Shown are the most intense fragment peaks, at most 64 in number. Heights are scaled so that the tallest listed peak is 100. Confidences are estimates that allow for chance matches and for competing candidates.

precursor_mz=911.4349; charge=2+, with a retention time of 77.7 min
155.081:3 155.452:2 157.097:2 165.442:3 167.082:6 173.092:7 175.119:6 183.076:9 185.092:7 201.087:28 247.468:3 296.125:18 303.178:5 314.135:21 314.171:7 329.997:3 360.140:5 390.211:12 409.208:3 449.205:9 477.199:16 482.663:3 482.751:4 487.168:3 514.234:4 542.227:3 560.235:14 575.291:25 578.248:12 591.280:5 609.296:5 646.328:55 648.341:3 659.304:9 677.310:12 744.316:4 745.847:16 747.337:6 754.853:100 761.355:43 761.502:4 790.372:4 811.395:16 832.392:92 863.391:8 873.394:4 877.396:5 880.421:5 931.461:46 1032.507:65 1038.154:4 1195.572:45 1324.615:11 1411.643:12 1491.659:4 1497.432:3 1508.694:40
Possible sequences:
- EALPSEYTVADAGQSQR: high, 99%
Mass error: +0.6 ppm
Explained intensity: 84%
Cleavages seen: 14 of 16
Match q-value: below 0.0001
Species: [Clostridium] asparagiforme
Measured neutral mass: 1820.855 Da
Fragment annotation: internal PS-CO at 157.097, internal PS-H2O at 167.082, a2 at 173.092, y1 at 175.119, b2-H2O at 183.076, internal PS at 185.092, b2 at 201.087, internal PSE-H2O at 296.125, y2 at 303.178, internal PSE at 314.135, b3 at 314.171, y3 at 390.211, internal PSEY at 477.199, y5 at 575.291, internal PSEYT at 578.248, y6 at 646.328, y14-H2O++ at 745.847, y14++ at 754.853, y7 at 761.355, y15++ at 811.395, y8 at 832.392, b8-H2O at 873.394, y9 at 931.461, y10 at 1032.507, y11 at 1195.572, y12 at 1324.615, y13 at 1411.643, y14 at 1508.694

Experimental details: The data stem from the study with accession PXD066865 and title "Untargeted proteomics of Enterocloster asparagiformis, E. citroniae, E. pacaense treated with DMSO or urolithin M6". Sample conditions: material: cell lysate; treatment: vehicle (DMSO); time: 4 h. Protease used: trypsin. Instrument used: Orbitrap Fusion.